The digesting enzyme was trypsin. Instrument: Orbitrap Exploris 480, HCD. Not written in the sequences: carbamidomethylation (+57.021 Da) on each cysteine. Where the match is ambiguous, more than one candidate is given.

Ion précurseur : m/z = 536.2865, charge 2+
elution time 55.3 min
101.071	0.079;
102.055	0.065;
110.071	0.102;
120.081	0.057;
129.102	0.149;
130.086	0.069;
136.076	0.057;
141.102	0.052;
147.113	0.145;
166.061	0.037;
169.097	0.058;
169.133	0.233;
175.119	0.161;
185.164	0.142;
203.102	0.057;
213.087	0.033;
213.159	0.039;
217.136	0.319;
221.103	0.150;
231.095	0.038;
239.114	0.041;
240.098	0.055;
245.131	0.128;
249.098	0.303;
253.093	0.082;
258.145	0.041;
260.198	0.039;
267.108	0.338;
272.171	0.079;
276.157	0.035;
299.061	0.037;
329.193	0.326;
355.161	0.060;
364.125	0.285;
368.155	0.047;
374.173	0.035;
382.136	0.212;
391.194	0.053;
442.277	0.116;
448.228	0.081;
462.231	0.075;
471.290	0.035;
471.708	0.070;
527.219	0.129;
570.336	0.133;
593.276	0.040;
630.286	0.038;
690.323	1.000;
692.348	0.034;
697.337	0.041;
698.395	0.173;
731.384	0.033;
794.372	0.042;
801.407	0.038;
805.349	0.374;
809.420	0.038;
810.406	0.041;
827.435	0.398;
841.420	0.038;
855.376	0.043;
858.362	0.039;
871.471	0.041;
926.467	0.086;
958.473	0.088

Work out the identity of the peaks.
175.119 (y(1)), 329.193 (y(3)), 442.277 (y(4)), 570.336 (y(5)), 698.395 (y(6)), 827.435 (y(7)), 958.473 (y(8)), 245.131 (b(2)), 374.173 (b(3)), 630.286 (b(5)), 809.420 (y(7)-H2O), 810.406 (y(7)-NH3), 217.136 (a(2)), 101.071 (imm Q), 102.055 (imm E)

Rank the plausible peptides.
LMEQQLPGR (prob. 0.99)

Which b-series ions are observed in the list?
b2, b3 and b5.

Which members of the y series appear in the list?
y1, y3, y4, y5, y6, y7 and y8.

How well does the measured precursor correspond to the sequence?
The error is +3.9 ppm relative to the theoretical m/z of 536.2844.

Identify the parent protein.
Valine--tRNA ligase (valS, Q1MHN6, Rhizobium johnstonii), residues 97 to 105 (other genes whose proteins hold it: 1).